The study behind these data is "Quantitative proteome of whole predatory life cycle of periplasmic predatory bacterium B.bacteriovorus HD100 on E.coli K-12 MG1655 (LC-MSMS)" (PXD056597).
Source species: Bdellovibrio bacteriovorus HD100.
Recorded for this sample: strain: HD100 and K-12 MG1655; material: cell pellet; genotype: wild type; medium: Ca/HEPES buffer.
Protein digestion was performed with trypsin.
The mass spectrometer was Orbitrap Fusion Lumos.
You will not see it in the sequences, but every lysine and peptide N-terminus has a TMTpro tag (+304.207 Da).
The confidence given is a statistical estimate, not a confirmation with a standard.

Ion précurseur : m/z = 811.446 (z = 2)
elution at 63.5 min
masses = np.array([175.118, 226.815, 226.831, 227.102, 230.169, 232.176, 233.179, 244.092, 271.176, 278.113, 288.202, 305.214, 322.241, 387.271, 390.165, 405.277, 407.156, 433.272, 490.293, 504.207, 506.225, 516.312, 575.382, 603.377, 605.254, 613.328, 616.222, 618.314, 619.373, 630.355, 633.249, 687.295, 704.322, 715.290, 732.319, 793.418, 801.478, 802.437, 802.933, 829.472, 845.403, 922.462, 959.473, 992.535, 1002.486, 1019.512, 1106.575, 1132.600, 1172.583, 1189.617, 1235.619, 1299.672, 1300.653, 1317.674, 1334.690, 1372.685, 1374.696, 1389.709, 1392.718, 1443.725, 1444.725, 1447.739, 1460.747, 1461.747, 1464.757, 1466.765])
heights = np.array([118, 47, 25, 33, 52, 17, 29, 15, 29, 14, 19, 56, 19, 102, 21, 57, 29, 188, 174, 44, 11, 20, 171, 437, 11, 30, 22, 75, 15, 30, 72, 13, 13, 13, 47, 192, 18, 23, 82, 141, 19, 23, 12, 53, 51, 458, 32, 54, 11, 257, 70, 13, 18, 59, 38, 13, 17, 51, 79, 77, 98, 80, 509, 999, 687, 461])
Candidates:
  QGLPEYNEVLR - very high, 99%
Mods: only the fixed ones
Intensity explained: 48%
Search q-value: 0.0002
From protein: Acetylornithine/succinyldiaminopimelate aminotransferase (argD, Q6MRF9)
Location: 200-210
Protein's organism: Bdellovibrio bacteriovorus
Order not shown by the fragments: none
Fragment matches:
mz,ion
175.118,y(1)
227.102,internal-PE
244.092,internal-NE
271.176,y(2)-NH3
278.113,internal-YN
288.202,y(2)
305.214,whole tag
387.271,y(3)
390.165,internal-PEY
405.277,a(1)
407.156,internal-EYN
433.272,b(1)
490.293,b(2)
504.207,internal-PEYN
506.225,internal-YNEV
516.312,y(4)
575.382,a(3)
603.377,b(3)
613.328,y(5)-NH3
630.355,y(5)
633.249,internal-PEYNE
732.319,internal-PEYNEV
793.418,y(6)
801.478,a(5)
802.437,p-H2O^2+
802.933,p-NH3^2+
829.472,b(5)
922.462,y(7)
992.535,b(6)
1002.486,y(8)-NH3
1019.512,y(8)
1106.575,b(7)
1132.600,y(9)
1172.583,y(10)-NH3
1189.617,y(10)
1235.619,b(8)
1334.690,b(9)